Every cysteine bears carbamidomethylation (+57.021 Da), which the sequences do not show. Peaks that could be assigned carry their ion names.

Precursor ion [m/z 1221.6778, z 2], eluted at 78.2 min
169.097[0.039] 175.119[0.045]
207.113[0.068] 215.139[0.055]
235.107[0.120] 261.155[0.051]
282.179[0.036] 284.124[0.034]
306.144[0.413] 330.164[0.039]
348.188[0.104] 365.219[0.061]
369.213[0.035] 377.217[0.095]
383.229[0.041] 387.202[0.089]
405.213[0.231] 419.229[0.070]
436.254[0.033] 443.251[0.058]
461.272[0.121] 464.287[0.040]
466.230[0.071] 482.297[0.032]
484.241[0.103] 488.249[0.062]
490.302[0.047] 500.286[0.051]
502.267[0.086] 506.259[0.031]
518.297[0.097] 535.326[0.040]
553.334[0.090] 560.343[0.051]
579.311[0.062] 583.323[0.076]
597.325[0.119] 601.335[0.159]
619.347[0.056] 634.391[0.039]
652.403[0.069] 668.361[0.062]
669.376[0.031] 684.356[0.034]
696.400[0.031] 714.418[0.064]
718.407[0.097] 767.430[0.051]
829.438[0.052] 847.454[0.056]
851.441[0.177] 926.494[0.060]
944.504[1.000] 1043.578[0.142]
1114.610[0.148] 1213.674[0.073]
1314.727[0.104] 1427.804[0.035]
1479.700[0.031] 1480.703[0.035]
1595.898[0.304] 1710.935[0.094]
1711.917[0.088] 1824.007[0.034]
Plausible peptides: unassigned
Measured neutral mass: 2441.341 Da

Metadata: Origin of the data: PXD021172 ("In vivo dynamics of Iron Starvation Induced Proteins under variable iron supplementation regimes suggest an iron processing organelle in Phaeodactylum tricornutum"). The sample derives from Phaeodactylum tricornutum. Sample conditions: material: cells. The protease used was trypsin. Instrument | Q Exactive Plus.